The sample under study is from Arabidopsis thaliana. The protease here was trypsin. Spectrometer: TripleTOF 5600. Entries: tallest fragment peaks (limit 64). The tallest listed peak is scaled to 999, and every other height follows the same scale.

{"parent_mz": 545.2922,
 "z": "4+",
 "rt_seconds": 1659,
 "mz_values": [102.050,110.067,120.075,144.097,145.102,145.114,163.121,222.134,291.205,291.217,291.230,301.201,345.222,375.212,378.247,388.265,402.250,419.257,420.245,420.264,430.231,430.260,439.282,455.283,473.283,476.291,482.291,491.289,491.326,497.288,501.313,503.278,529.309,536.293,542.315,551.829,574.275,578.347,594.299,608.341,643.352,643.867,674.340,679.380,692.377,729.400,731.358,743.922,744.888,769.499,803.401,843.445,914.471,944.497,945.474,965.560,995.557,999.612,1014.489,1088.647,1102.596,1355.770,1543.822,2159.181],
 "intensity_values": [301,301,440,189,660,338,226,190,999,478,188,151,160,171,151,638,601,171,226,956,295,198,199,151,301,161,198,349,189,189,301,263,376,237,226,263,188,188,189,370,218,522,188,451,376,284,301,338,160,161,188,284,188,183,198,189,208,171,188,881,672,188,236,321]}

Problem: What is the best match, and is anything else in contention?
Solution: [+144.1021]-VEGVADK[+144.1021]DIAAEGGSAEK[+144.1021] (prob. 99%)

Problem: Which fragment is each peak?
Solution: 291.217 y1, 420.264 y2, 491.289 y3, 692.377 y6, 529.309 b4, 1102.596 b8, 608.341 b9²⁺, 643.867 b10²⁺, 679.380 b11²⁺, 1543.822 b13, 944.497 b17²⁺, 473.283 y3-H2O, 803.401 y7-H2O, 945.474 y9-H2O, 345.222 a2, 402.250 a3, 501.313 a4

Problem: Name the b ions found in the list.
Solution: b4, b8, b9, b10, b11, b13 and b17.

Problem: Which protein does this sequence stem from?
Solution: non-specific serine/threonine protein kinase (AT9943_LOCUS10040, A0A7G2EM74), residues 98 to 115 (shared; other genes: 1).

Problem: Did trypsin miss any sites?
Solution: Cleavage did not occur after K7; the total is 1.

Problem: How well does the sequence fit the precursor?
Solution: The calculated m/z is 545.2958, so the error is -6.6 ppm.